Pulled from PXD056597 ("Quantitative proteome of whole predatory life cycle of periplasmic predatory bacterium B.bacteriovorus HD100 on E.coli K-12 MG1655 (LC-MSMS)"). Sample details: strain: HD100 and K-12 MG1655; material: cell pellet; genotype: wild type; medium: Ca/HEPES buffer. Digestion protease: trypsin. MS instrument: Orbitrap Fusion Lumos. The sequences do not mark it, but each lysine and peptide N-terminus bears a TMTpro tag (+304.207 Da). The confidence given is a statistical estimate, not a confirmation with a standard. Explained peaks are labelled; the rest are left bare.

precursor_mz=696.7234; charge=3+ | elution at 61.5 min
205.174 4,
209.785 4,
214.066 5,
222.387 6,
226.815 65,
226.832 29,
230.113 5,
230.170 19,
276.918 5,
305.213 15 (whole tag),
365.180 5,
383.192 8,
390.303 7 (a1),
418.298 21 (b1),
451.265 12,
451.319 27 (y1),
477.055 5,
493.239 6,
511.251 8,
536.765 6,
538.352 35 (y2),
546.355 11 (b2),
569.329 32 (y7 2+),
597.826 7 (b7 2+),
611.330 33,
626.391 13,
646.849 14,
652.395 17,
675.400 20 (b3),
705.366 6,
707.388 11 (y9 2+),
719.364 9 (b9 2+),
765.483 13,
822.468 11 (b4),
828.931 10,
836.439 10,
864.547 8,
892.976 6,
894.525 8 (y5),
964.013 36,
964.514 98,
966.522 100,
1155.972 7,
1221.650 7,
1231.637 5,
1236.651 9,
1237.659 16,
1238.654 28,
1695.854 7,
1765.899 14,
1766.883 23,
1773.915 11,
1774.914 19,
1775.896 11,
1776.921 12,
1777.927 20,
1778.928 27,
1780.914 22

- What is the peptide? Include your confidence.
  LQEFESRNELSK
Assignment confidence: 0.99
Other possibilities: none in contention

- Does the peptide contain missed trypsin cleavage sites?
  Total missed: 1 (after R7).